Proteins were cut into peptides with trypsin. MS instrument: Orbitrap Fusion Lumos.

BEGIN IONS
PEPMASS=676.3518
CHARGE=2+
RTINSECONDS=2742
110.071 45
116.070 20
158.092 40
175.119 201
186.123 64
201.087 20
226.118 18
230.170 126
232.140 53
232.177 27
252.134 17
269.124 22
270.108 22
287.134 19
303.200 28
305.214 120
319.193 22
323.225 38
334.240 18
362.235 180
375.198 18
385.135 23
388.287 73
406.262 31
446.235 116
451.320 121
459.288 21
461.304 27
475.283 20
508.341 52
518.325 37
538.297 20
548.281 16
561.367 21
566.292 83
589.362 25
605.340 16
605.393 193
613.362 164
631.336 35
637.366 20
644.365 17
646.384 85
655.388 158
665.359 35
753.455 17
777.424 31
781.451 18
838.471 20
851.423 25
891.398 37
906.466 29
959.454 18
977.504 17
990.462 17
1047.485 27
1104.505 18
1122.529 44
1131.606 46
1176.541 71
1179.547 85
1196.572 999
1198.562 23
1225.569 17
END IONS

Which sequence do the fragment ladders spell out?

Given a precursor m/z of 676.3518 and a charge of 2+, the neutral mass equals 1350.689 Da.

With water plus a proton (19.018) as the starting point, the y ladder from the C-terminus reads:
y1 175.119: +156.101 = R
y3 375.198: +200.079 = maybe A + E; order not shown
y4 446.235: +71.037 = A
y? 891.398: +445.163 = a gap that this step does not resolve
y? 990.462: +99.064 = V
Mass difference, last y ion to MH+: 361.23 = G with the terminal +304.21

b series, N-terminal residue first, counted from a proton (1.007):
b1 362.235: +361.228 = G with the terminal +304.21
b2 461.304: +99.069 = V
b3 518.325: +57.021 = G
b4 589.362: +71.037 = A
b5 646.384: +57.022 = G
b6 777.424: +131.040 = M
b7 906.466: +129.042 = E
b8 977.504: +71.038 = A
From the last b ion up to MH+ less water: 356.18 = a gap that this step does not resolve

Together the steps give [TMTpro]-GVGAGMEA[200.079]R, with each open stretch written as its mass.

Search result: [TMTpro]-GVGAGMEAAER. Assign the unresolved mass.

200.079: AE, 200.080 by calculation
The peptide's calculated mass is 1350.689 Da.

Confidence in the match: 99%
Peak labels:
158.092: y1-NH3+
175.119: y1+
287.134: y2-NH3+
305.214: cleaved tag
334.240: a1+
362.235: b1+
375.198: y3+
446.235: y4+
461.304: b2+
518.325: b3+
561.367: a4+
589.362: b4+
646.384: b5+
777.424: b6+
891.398: y9+
906.466: b7+
977.504: b8+
990.462: y10+